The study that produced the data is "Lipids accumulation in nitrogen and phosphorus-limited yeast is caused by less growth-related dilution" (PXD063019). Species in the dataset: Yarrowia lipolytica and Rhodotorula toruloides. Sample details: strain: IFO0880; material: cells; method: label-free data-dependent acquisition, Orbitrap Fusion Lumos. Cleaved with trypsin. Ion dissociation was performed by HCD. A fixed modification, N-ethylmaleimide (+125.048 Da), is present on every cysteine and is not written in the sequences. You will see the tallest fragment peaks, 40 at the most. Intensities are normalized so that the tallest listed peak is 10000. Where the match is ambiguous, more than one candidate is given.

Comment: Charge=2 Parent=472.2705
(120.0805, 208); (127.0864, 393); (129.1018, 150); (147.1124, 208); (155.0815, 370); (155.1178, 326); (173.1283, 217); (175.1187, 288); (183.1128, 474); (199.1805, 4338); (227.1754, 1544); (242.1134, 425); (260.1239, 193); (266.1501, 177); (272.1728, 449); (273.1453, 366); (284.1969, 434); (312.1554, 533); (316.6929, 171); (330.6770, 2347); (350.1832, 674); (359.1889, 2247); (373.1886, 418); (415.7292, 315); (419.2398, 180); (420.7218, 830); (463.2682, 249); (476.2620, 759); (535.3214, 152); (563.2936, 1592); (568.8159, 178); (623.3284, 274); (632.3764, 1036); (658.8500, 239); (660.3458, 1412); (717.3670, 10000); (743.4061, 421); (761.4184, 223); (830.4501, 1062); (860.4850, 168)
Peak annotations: [(175.1187, "y1 +R"), (272.1728, "y2 +P"), (419.2398, "y3 +F"), (476.2620, "y4 +G"), (563.2936, "y5 +S"), (660.3458, "y6 +P"), (330.6770, "y6^2"), (717.3670, "y7 +G"), (359.1889, "y7^2"), (830.4501, "y8 +L"), (415.7292, "y8^2"), (227.1754, "b2 +LL"), (284.1969, "b3 +G"), (273.1453, "y5-H2O^2"), (350.1832, "y7-H2O^2"), (199.1805, "a2"), (463.2682, "p-H2O^2"), (127.0864, "int(GP-CO)"), (155.0815, "int(GP)"), (242.1134, "int(GPS)"), (120.0805, "imm F")]
Top candidate: LLGPSGFPR (prob. 99%)
Formula: C44H70N12O11
Calculated monoisotopic mass: 942.5287 Da
Precursor mass error: -2.4 ppm
Share of listed intensity explained: 82%
Observed mass: 942.526 Da
Residues the ladder does not order: none